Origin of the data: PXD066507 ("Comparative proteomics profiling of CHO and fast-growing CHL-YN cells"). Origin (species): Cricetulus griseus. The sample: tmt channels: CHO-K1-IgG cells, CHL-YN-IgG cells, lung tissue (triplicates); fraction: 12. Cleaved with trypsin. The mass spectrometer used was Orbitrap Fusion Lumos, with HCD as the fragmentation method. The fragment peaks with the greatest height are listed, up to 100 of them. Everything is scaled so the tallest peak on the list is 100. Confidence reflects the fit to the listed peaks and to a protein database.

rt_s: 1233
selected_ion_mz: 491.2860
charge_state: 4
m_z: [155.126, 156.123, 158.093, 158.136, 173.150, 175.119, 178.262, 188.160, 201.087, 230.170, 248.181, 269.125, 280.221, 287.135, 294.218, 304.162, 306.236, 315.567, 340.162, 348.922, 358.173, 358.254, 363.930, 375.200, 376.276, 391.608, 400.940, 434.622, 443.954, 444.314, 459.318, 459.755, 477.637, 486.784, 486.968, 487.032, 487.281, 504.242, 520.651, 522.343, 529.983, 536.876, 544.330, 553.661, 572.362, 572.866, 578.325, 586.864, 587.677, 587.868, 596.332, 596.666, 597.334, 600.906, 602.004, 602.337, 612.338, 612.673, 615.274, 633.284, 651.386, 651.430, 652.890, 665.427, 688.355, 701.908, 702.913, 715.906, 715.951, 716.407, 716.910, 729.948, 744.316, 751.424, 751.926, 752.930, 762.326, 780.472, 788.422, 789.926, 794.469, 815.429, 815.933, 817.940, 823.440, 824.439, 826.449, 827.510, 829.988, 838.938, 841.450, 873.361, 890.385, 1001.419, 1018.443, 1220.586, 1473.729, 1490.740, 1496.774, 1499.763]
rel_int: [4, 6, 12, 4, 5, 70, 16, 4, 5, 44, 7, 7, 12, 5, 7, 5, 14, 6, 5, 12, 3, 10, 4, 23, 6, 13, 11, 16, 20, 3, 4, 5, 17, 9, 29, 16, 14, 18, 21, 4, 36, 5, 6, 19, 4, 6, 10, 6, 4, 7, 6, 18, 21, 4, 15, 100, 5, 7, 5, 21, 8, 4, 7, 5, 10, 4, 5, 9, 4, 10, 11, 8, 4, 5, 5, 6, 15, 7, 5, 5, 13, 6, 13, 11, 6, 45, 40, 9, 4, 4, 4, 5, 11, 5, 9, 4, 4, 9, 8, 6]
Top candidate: [TMT6plex]-K[TMT6plex]K[TMT6plex]QQEEEAER (confidence 99%)
Modified residues: a TMT 6/10/11-plex tag on the N-terminus, a TMT 6/10/11-plex tag on K1 and a TMT 6/10/11-plex tag on K2; Theoretical neutral mass: 1961.1150 Da; Intensity explained: 42%; Backbone bonds with an ion: 9 of 9; Neutral mass: 1961.115 Da; Order taken from the database: none
Assigned peaks: 175.12 (y1) | 230.17 (cleaved tag) | 529.98 (b7 3+) | 486.97 (b6 3+) | 375.20 (y3) | 633.28 (y5) | 443.95 (b5 3+) | 553.66 (b8 3+) | 504.24 (y4) | 487.03 (p-NH3 4+) | 762.33 (y6) | 487.28 (p-NH3 4+ isotope) | 794.47 (b7 2+) | 158.09 (y1-NH3) | 400.94 (b4 3+) | 890.39 (y7) | 358.25 (b3 3+) | 688.36 (y9 2+) | 486.78 (p-H2O 4+) | 1018.44 (y8) | 729.95 (b6 2+) | 294.22 (b1 2+) | 315.57 (b2 3+) | 665.43 (b5 2+) | 873.36 (y7-NH3) | 536.88 (b3 2+) | 304.16 (y2) | 615.27 (y5-H2O) | 1001.42 (y8-NH3) | 287.14 (y2-NH3) | 744.32 (y6-H2O) | 829.99 (b8 2+) | 600.91 (b4 2+) | 358.17 (y3-NH3)